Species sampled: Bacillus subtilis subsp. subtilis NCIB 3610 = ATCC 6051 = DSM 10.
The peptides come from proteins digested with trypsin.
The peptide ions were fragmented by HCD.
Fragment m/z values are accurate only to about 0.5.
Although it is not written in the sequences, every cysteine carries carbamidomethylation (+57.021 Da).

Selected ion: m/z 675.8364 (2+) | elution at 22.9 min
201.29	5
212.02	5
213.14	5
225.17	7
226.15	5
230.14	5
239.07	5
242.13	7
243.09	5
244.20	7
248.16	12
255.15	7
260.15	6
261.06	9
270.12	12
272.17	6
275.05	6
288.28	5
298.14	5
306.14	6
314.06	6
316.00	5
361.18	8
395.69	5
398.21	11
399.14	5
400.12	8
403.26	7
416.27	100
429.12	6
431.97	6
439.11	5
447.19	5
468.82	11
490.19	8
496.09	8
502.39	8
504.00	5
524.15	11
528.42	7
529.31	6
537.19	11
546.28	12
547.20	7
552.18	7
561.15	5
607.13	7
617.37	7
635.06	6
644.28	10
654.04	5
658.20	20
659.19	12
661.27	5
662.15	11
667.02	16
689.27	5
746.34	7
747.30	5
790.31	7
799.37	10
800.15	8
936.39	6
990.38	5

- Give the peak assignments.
  260.15 → y2
361.18 → y3
490.19 → y4
662.15 → y6
799.37 → y7
400.12 → y7 2+
936.39 → y8
468.82 → y8 2+
552.18 → b5
689.27 → b6
790.31 → b7
990.38 → b9
546.28 → b10 2+
242.13 → y2-H2O
644.28 → y6-H2O
537.19 → b10-H2O 2+
272.17 → a3
524.15 → a5
661.27 → a6
667.02 → precursor-H2O 2+

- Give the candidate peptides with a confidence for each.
  GELDHHTAETLK
Confidence: almost certain, 99%
Alternatives: n/a

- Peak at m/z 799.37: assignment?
  Peak m/z 799.37 -> y7: the last 7 residues (HTAETLK), charge 1+.

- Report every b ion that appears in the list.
  b5, b6, b7, b9 and b10.

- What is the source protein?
  Anti-sigma F factor antagonist (spoIIAA, P10727), residues 20 to 31.